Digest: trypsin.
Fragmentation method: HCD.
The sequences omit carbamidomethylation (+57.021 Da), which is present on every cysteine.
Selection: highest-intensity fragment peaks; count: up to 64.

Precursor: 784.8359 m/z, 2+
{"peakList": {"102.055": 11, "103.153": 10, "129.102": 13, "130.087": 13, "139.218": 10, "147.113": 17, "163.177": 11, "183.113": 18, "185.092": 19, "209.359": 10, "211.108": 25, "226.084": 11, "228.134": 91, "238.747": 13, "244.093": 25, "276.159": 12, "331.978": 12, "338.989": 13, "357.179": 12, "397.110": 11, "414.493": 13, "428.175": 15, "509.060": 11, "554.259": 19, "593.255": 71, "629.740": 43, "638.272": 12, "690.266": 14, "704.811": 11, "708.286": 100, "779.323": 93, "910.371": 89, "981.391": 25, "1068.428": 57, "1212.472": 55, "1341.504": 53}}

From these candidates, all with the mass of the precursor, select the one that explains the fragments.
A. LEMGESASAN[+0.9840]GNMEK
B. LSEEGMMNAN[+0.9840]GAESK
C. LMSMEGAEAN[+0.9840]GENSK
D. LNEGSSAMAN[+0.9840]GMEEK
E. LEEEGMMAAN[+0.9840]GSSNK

Result: D, LNEGSSAMAN[+0.9840]GMEEK. Matched b and y ions by option: 2 for A, 1 for B, 1 for C, 12 for D and 2 for E.

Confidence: high, 99%
Fragment ions:
y6 708.29
y7 779.32
b2 228.13
y8 910.37
y5 593.26
y10 1068.43
y12 1212.47
y13 1341.50
internal NE 244.09
y9 981.39
b2-NH3 211.11
y1 147.11
y6-H2O 690.27
y1-H2O 129.10
y1-NH3 130.09
y2 276.16
b3 357.18
internal NE-H2O 226.08
imm. E 102.06